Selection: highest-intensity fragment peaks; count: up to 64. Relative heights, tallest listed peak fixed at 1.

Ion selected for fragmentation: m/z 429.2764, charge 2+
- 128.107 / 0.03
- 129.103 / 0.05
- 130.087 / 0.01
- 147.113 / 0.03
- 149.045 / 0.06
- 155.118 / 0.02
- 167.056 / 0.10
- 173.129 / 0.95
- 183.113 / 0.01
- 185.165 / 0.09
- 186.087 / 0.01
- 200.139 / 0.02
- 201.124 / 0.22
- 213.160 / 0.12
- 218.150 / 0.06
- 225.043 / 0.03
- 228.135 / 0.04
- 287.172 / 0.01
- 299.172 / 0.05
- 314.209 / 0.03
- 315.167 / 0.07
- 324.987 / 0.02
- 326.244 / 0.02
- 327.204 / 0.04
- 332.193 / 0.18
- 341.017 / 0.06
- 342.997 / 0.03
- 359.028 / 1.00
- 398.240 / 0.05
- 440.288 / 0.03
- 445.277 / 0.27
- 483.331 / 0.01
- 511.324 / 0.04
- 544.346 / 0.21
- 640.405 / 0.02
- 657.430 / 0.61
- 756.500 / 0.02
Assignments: 129.103 y(1)-H2O, 130.087 y(1)-NH3, 147.113 y(1), 173.129 a(2), 183.113 b(2)-H2O, 185.165 int. VL-CO, 186.087 int. NA, 200.139 y(2)-H2O, 201.124 b(2), 213.160 int. VL, 218.150 y(2), 228.135 int. LN, 299.172 int. LNA, 314.209 b(3), 315.167 y(3)-NH3, 326.244 int. LVL, 327.204 int. VLN, 332.193 y(3), 398.240 int. VLNA, 440.288 int. LVLN, 445.277 y(4), 544.346 y(5), 640.405 b(6), 657.430 y(6), 756.500 y(7)
Matches:
1. TVLVLNAK	0.99
Mods: none
Formula: C39H72N10O11
Error: +0.1 ppm
Intensity explained: 69%
Backbone bonds with an ion: 7 of 7
From protein: Pyrimidodiazepine synthase-like (LOC113501099, A0A7E5WB72)
Protein positions: 33-40
Species: Trichoplusia ni
Precursor neutral mass: 856.538 Da
Residues the ladder does not order: none

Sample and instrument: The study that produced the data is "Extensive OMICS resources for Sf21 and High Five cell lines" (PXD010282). Organisms in this study: Spodoptera frugiperda and Trichoplusia ni. Digest: trypsin. Note that fragments of known charge are reported as if singly charged.